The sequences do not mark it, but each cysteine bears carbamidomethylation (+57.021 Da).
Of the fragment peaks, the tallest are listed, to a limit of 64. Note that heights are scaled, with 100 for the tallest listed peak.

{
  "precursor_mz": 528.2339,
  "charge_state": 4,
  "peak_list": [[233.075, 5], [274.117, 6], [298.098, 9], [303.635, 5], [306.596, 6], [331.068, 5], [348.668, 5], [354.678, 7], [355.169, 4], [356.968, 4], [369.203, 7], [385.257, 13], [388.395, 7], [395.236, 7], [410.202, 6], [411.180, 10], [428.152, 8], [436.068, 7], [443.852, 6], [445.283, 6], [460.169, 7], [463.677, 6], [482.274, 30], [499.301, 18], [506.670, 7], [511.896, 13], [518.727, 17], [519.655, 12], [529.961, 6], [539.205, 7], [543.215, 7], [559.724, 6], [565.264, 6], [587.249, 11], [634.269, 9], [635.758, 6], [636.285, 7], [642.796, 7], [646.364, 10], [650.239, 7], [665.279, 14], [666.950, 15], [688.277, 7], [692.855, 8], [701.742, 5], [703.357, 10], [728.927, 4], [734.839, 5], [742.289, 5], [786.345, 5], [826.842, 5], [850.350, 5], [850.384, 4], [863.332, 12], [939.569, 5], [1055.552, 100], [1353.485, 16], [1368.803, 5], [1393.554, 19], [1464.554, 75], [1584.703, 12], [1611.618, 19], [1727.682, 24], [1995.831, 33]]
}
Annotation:
274.117 b2
385.257 y3
411.180 b3
482.274 y4-NH3
499.301 y4
646.364 y5
665.279 y10++
786.345 y12++
850.384 y13++
863.332 b13++
1464.554 b11
1611.618 b12
Peptide: ICHQIEYYFGDFNLPR with a calcium ion in place of two protons (+37.947 Da) (unlocalised) [tentative, 40%]
Observed mass: 2108.906 Da

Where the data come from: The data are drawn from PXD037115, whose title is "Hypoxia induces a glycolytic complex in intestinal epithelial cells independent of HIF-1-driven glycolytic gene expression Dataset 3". Organism(s): Homo sapiens. Sample conditions: strain: Caco-2; material: cells. The digesting enzyme was trypsin. Recorded on Q Exactive. Note that fragments of known charge are reported as if singly charged.